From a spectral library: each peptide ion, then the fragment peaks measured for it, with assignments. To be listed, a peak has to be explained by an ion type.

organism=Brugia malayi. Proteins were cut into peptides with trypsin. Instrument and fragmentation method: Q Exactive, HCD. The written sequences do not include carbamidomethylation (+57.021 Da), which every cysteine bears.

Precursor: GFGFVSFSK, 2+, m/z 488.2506
120.080: 100 [F immonium], 177.101: 41 [a2], 771.399: 15 [y7], 147.112: 13 [y1], 129.102: 12 [y1-H2O], 205.096: 10 [b2],
130.086: 8 [y1-NH3], 234.143: 8 [y2], 468.243: 6 [y4], 567.311: 6 [y5], 381.211: 3 [y3], 262.117: 3 [b3],
322.138: 1 [int SFS], 714.374: 1 [y6], 479.243: 1 [prec-H2O(2+)]
Confidence: near certain